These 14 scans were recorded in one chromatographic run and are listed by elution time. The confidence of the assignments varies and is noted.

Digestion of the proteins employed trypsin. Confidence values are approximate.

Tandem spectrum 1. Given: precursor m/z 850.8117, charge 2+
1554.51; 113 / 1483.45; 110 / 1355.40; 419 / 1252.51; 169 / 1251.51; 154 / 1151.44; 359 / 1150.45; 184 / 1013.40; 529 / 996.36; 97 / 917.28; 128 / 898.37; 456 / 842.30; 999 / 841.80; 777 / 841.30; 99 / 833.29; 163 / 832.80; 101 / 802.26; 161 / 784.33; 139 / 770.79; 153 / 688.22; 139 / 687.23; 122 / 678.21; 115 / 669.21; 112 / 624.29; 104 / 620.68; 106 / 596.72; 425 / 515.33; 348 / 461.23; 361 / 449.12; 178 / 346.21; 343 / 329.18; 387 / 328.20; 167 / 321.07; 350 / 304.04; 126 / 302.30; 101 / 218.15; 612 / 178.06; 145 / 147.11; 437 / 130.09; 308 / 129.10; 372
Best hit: C(cam)C(cam)QTHDN(deam)C(cam)YDQAK (confidence 50%); C(cam)C(cam)Q(deam)THDNC(cam)YDQAK (confidence 30%)
Ions assigned, assuming the first: 129.10 [y1-H2O], 130.09 [y1-NH3], 147.11 [y1], 218.15 [y2], 321.07 [b2], 328.20 [y3-H2O], 329.18 [y3-NH3], 346.21 [y3], 449.12 [b3], 461.23 [y4], 620.68 [b9^2+], 624.29 [y5], 669.21 [b5-H2O], 678.21 [b10^2+], 687.23 [b5], 770.79 [y12^2+], 784.33 [y6], 802.26 [b6], 841.80 [parent-H2O^2+], 842.30 [parent-NH3^2+], 917.28 [b7], 996.36 [y8-H2O], 1151.44 [y9], 1252.51 [y10], 1355.40 [b10], 1483.45 [b11], 1554.51 [b12]

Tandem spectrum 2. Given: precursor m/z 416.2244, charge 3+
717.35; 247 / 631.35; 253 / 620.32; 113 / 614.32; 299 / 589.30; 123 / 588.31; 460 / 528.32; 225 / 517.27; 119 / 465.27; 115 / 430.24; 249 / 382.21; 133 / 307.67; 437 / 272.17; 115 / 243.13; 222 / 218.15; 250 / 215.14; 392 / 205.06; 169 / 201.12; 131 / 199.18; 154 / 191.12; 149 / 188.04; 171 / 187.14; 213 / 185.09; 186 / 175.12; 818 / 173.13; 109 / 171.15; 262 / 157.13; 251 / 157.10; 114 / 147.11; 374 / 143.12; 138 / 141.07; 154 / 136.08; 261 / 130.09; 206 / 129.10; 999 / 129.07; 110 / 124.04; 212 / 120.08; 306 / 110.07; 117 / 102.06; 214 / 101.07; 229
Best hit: none found

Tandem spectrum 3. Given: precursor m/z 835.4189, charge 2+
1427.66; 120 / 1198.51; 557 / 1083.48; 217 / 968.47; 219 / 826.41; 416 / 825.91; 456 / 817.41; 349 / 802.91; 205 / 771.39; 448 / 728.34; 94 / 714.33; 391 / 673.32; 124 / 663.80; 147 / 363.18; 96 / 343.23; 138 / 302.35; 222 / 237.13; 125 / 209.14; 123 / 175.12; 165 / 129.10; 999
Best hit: KLTKDDGSQYGLGMR via the M+1 peak (confidence 99%)
Modified residues: none
Calculated monoisotopic mass: 1667.8301 Da
Ions assigned: 175.12 [y1], 343.23 [b3], 363.18 [y3], 663.80 [y12^2+], 714.33 [y13^2+], 825.91 [parent-H2O^2+], 826.41 [parent-NH3^2+], 968.47 [y9], 1083.48 [y10], 1198.51 [y11], 1427.66 [y13]

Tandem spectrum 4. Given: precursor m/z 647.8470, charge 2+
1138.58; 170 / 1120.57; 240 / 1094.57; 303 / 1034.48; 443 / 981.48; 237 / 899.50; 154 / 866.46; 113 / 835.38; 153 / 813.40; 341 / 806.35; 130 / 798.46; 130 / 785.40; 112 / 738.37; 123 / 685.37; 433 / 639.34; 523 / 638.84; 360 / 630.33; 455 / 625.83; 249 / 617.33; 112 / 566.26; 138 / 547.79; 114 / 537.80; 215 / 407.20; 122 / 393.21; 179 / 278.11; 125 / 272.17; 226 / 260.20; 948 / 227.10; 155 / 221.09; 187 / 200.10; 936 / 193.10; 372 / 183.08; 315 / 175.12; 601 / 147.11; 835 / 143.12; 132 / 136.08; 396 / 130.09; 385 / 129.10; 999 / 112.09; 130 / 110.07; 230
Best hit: AQLDKEYADIK via the M+1 peak (confidence 90%)
Modified residues: none
Calculated monoisotopic mass: 1292.6612 Da
Ions assigned: 129.10 [y1-H2O], 130.09 [y1-NH3], 136.08 [Imm-Y], 147.11 [y1], 183.08 [b2-NH3], 200.10 [b2], 260.20 [y2], 547.79 [y9^2+], 738.37 [y6], 866.46 [y7], 981.48 [y8], 1034.48 [b9], 1094.57 [y9]

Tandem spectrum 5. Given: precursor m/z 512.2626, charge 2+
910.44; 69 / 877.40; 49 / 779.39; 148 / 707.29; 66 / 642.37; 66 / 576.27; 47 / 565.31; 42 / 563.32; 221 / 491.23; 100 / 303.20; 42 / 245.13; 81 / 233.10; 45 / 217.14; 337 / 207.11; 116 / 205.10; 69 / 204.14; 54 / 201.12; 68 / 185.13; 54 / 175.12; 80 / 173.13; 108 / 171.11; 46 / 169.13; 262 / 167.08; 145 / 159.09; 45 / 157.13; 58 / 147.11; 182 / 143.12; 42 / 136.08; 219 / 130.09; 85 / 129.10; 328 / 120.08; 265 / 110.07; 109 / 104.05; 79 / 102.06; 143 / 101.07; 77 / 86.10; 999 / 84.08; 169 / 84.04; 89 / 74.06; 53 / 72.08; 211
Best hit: IMTDP(ox)FVGK (confidence 75%)
Ions assigned: 72.08 [Imm-V], 74.06 [Imm-T], 84.08 [Imm-K-NH3], 86.10 [Imm-L/I], 104.05 [Imm-M], 120.08 [Imm-F], 129.10 [y1-H2O], 130.09 [y1-NH3], 147.11 [y1], 204.14 [y2], 217.14 [a2], 233.10 [internal MT], 245.13 [b2], 303.20 [y3], 563.32 [y5], 779.39 [y7], 877.40 [b8], 910.44 [y8]

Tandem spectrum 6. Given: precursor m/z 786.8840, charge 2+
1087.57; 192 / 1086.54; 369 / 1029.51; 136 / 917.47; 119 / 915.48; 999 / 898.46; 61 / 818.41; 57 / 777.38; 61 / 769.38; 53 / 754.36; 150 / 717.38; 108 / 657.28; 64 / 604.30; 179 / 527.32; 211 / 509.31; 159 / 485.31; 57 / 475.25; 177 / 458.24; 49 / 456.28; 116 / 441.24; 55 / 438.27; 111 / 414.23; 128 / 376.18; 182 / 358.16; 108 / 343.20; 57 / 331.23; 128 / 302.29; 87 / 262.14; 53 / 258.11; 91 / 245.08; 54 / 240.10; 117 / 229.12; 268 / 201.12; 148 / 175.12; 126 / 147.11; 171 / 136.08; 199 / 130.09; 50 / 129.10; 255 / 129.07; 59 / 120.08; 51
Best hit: LDEQGNPTLEVNDK via the M+1 peak (confidence 99%)
Modified residues: none
Calculated monoisotopic mass: 1570.7475 Da
Ions assigned: 129.10 [y1-H2O], 130.09 [y1-NH3], 147.11 [y1], 201.12 [a2], 229.12 [b2], 240.10 [internal EQ-H2O], 245.08 [internal DE], 258.11 [internal EQ], 262.14 [y2], 358.16 [b3], 376.18 [y3], 441.24 [internal PTLE], 458.24 [y8^2+], 475.25 [y4], 604.30 [y5], 657.28 [b6], 717.38 [y6], 777.38 [parent-H2O^2+], 818.41 [y7], 898.46 [y8-NH3], 915.48 [y8], 1029.51 [y9], 1086.54 [y10]

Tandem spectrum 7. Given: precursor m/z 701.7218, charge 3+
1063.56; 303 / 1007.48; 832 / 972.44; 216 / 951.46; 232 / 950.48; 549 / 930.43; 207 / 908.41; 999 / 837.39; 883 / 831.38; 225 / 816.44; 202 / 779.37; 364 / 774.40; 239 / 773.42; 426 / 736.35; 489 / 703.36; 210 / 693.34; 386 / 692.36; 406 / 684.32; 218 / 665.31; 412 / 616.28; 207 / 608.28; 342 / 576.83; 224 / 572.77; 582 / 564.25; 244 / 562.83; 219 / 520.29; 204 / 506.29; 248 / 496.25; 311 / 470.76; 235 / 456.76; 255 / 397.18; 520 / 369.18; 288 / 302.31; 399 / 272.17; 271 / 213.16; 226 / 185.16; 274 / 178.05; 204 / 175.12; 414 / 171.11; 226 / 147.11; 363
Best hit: KNNVKNEIVILTATSGDTGK via the M+1 peak (confidence 90%)
Modified residues: none
Calculated monoisotopic mass: 2101.1379 Da
Ions assigned: 147.11 [y1], 470.76 [b8^2+], 520.29 [b9^2+], 564.25 [y6], 576.83 [b10^2+], 665.31 [y7], 736.35 [y8], 837.39 [y9], 950.48 [y10], 1063.56 [y11]

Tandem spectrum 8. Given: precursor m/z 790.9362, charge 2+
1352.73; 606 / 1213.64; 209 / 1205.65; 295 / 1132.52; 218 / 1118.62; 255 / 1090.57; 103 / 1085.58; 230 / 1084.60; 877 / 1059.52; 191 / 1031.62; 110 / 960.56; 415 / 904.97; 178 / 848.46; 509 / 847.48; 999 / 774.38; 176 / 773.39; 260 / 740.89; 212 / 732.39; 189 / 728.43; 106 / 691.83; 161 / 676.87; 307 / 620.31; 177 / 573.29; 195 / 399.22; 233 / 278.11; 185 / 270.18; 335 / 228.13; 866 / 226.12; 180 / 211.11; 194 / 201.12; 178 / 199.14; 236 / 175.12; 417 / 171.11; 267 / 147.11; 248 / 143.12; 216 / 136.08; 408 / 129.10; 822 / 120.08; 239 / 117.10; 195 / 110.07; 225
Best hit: VQFSSAIGPYKGGLR via the M+1 peak (confidence 99%)
Modified residues: none
Calculated monoisotopic mass: 1578.8518 Da
Ions assigned: 120.08 [Imm-F], 136.08 [Imm-Y], 143.12 [internal IG-CO], 171.11 [internal IG], 175.12 [y1], 211.11 [b2-NH3], 228.13 [b2], 620.31 [b6], 676.87 [y13^2+], 732.39 [y14-NH3^2+], 740.89 [y14^2+], 773.39 [b8-NH3], 847.48 [y8], 960.56 [y9], 1031.62 [y10], 1118.62 [y11], 1205.65 [y12], 1352.73 [y13]

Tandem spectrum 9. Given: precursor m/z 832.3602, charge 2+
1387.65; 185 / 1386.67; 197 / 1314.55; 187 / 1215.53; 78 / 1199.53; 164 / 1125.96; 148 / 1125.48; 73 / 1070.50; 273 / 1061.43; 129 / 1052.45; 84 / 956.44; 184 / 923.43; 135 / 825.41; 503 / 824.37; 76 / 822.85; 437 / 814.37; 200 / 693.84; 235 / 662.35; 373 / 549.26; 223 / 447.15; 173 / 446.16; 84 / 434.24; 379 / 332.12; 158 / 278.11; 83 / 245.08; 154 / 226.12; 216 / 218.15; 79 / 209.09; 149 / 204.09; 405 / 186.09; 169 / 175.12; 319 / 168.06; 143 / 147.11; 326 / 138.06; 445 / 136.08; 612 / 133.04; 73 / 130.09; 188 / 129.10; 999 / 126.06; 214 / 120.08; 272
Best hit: QGYDENMYLDSATR via the M+1 peak (confidence 99%)
Modified residues: none
Calculated monoisotopic mass: 1661.6992 Da
Ions assigned: 136.08 [Imm-Y], 175.12 [y1], 186.09 [b2], 245.08 [internal DE], 332.12 [b3-NH3], 434.24 [y4], 446.16 [b4-H2O], 447.15 [b4-NH3], 549.26 [y5], 662.35 [y6], 822.85 [parent-H2O^2+], 825.41 [y7], 956.44 [y8], 1070.50 [y9], 1199.53 [y10], 1314.55 [y11]

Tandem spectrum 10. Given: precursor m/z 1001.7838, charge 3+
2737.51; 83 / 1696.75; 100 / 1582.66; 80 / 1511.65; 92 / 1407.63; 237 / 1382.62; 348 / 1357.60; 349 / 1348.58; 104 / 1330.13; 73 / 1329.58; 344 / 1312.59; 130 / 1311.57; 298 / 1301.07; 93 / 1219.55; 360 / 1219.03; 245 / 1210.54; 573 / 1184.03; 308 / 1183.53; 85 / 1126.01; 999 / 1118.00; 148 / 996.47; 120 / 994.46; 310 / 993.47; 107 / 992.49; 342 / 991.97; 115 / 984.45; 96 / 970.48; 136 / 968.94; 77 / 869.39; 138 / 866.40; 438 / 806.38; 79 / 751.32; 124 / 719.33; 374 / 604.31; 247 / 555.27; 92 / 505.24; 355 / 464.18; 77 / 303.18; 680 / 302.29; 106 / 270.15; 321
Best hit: TSVGGYADPEAEKNAEATSEQFDVSDQR via the M+2 peak (confidence 99%)
Modified residues: none
Calculated monoisotopic mass: 3000.3221 Da
Ions assigned: 270.15 [b3-H2O], 303.18 [y2], 505.24 [y4], 604.31 [y5], 719.33 [y6], 751.32 [b8], 866.40 [y7], 968.94 [y17-NH3^2+], 994.46 [y8], 1126.01 [y20^2+], 1183.53 [y21^2+], 1184.03 [y21^2+ isotope], 1210.54 [y10], 1219.03 [y22^2+], 1311.57 [y11], 1348.58 [y25-H2O^2+], 1357.60 [y25^2+], 1382.62 [y12], 1511.65 [y13], 1696.75 [y15]

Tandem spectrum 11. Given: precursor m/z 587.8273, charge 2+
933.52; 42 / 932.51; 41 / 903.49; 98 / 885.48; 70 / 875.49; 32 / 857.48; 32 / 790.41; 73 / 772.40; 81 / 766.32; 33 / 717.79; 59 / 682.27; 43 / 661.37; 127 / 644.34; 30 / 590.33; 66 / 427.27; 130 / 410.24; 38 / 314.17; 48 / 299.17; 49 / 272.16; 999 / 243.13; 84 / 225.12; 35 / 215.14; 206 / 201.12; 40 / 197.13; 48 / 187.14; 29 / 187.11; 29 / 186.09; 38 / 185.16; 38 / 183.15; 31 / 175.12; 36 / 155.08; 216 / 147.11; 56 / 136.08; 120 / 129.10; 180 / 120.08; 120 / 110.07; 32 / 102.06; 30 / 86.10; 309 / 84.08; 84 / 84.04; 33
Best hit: ELAYKGQIPGV (confidence 80%)
Ions assigned: 84.04 [Imm-E-H2O], 84.08 [Imm-K-NH3], 86.10 [Imm-L/I], 102.06 [a1], 136.08 [Imm-Y], 155.08 [internal PG], 186.09 [internal GQ], 215.14 [a2], 225.12 [b2-H2O], 243.13 [b2], 272.16 [y3], 299.17 [internal GQI], 314.17 [b3], 427.27 [internal KGQI], 644.34 [b6-H2O], 772.40 [b7-H2O], 790.41 [b7], 875.49 [a8], 885.48 [b8-H2O], 903.49 [b8]

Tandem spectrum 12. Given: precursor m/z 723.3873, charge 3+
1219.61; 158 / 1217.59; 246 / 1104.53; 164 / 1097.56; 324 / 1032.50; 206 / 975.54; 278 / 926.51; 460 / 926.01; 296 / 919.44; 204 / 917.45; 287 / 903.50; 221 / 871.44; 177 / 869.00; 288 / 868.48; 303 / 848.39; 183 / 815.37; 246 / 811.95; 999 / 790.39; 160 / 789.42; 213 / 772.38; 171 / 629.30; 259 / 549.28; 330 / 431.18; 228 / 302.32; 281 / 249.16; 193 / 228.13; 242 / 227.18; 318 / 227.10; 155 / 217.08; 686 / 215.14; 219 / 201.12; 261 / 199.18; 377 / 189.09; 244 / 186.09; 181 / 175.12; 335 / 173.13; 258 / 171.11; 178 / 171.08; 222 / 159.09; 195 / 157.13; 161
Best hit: TDVDLPWEHLDKVETLKK via the M+2 peak (confidence 60%)
Ions assigned: 159.09 [Imm-W], 189.09 [a2], 217.08 [b2], 431.18 [b4], 811.95 [y13^2+], 868.48 [y14^2+], 926.01 [y15^2+], 975.54 [y16^2+]

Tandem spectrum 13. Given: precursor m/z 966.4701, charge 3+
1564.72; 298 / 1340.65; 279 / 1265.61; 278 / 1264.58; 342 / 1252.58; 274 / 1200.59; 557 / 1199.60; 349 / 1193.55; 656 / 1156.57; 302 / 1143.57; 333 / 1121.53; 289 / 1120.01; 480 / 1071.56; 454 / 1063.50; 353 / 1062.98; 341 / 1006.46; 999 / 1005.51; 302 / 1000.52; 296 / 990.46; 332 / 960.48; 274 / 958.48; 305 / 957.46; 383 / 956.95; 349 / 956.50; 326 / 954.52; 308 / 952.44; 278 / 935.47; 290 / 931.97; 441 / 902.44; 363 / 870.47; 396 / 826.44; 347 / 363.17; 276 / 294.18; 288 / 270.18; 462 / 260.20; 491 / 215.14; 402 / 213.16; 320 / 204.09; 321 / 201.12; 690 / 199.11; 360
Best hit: VLGVGDASGMFPIDPTTHTYETAFIEK via the M+1 peak (confidence 60%)
Ions assigned: 213.16 [b2], 270.18 [b3], 931.97 [y16^2+], 960.48 [parent-NH3^3+], 1000.52 [y8], 1005.51 [y17^2+], 1264.58 [y23^2+]

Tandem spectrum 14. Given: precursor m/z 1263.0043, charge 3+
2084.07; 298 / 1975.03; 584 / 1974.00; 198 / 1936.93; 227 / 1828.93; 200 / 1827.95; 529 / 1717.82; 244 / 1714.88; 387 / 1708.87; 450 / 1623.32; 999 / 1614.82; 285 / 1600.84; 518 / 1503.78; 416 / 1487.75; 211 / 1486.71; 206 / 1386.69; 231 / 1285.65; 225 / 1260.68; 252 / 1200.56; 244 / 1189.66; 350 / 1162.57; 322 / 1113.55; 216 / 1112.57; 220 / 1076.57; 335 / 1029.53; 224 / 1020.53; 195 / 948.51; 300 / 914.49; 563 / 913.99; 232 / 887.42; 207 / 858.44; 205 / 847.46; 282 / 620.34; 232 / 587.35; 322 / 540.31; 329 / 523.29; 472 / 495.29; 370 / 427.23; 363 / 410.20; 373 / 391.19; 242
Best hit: ANAIGLPMSELITDKFPLEQINEALQTNLAMTGLK via the M+2 peak (confidence 90%)
Modified residues: none
Calculated monoisotopic mass: 3783.9791 Da
Ions assigned: 391.19 [internal DKF], 410.20 [b5-NH3], 427.23 [b5], 523.29 [b6-NH3], 540.31 [b6], 620.34 [y6], 847.46 [y8], 948.51 [y9], 1076.57 [y10], 1189.66 [y11], 1260.68 [y12], 1503.78 [y14], 1614.82 [y29-NH3^2+], 1623.32 [y29^2+], 2084.07 [y19]